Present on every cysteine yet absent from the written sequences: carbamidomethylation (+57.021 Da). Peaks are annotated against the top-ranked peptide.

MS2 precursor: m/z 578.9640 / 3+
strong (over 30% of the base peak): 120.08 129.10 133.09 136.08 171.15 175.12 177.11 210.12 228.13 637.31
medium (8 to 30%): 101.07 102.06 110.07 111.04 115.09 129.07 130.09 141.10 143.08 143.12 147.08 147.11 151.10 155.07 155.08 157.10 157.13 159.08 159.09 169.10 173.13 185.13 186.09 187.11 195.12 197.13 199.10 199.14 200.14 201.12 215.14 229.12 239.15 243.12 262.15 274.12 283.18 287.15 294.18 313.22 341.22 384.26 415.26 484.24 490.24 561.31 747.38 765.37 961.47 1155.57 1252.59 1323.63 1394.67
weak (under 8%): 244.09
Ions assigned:
y1: 175.12
y2: 262.15
y4: 490.24
y6: 747.38
y8: 961.47
y11: 1252.59
y12: 1323.63
y13: 1394.67
b2: 228.13
b3: 341.22
b2-H2O: 210.12
a1: 129.10
a2: 200.14
a3: 313.22
immonium E: 102.06
immonium Y: 136.08
Best candidate: K(+27.99)ALAAAGYDVEKNNSR
Confidence in the match: 0.50
Next best: (+27.99)-KALAAAGYDVEKNNSR - 0.35
Positional isomers that this scan does not fully resolve.
Precursor neutral mass: 1733.870 Da

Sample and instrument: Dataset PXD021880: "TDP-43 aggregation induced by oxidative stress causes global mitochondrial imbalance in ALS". Species of origin: Mus musculus. The protease here was trypsin. Instrument of acquisition: Q Exactive HF. The peak lists were processed by MaxQuant, which moves fragments of known charge to their 1+ m/z.